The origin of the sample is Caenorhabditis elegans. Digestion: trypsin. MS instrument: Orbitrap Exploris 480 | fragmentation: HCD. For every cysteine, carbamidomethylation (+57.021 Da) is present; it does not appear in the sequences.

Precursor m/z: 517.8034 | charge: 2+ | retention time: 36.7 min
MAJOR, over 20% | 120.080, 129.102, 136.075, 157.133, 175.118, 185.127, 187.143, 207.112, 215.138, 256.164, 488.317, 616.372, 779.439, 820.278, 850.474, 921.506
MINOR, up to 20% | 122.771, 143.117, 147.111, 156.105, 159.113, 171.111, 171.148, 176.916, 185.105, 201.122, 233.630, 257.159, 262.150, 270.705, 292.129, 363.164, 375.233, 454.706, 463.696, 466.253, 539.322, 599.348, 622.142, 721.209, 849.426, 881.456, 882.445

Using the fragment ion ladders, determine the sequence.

Precursor m/z 517.8034 at 2+ works out to 1033.592 Da neutral mass.

y series, C-terminal residue first, counted from water plus a proton (19.018):
y1 175.118: +156.100 = R
y2 262.150: +87.032 = S
y3 375.233: +113.083 = L/I
y4 488.317: +113.084 = L/I
y5 616.372: +128.055 = Q
y6 779.439: +163.067 = Y
y7 850.474: +71.035 = A
y8 921.506: +71.032 = A
Step from the final y ion to the whole peptide (MH+): 113.09 = L/I

We read the b series from the N-terminus, starting from a proton (1.007):
b2 185.127: +184.120 = a gap that fits A + L/I (order open)
b3 256.164: +71.037 = A

Spectrum assigned to LAAYQIISR (calc. 1033.592 Da). The mass differences alone cannot distinguish L from I.

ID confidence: 0.99
Peak identities: 136.075 (imm Y); 157.133 (a2); 175.118 (y1); 185.127 (b2); 201.122 (internal IS); 256.164 (b3); 262.150 (y2); 292.129 (internal YQ); 363.164 (internal AYQ); 375.233 (y3); 488.317 (y4); 599.348 (y5-NH3); 616.372 (y5); 779.439 (y6); 850.474 (y7); 921.506 (y8)